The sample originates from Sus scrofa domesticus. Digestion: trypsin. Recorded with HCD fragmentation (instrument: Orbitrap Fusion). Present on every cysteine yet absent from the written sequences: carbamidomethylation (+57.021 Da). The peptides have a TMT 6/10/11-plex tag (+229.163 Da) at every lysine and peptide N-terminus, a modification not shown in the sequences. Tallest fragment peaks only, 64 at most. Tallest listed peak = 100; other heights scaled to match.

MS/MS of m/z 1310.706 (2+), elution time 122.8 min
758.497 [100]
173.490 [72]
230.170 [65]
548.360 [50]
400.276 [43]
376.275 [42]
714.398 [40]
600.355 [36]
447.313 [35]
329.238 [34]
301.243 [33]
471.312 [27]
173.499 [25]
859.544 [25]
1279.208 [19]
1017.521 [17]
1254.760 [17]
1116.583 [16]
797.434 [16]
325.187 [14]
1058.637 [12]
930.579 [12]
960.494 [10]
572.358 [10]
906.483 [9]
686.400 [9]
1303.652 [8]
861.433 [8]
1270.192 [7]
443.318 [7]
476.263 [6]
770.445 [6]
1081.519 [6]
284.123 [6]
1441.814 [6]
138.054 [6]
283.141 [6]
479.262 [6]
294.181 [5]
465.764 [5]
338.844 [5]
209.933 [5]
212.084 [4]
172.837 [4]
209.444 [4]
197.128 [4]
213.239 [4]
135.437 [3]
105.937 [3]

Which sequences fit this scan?
VAAENM(ox)YGVGEPVQATPITAK
Confidence: firm

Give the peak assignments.
376.275 = y1 | 447.313 = y2 | 548.360 = y3 | 758.497 = y5 | 859.544 = y6 | 930.579 = y7 | 1058.637 = y8 | 1254.760 = y10 | 770.445 = y13++ | 329.238 = b1 | 400.276 = b2 | 471.312 = b3 | 600.355 = b4 | 714.398 = b5 | 861.433 = b6 | 1081.519 = b8 | 797.434 = b6-CH4SO | 960.494 = b7-CH4SO | 1017.521 = b8-CH4SO | 1116.583 = b9-CH4SO | 301.243 = a1 | 443.318 = a3 | 572.358 = a4 | 686.400 = a5 | 197.128 = internal PV | 284.123 = internal GEP | 325.187 = internal PVQ | 230.170 = intact tag

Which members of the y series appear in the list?
y1, y2, y3, y5, y6, y7, y8, y10 and y13.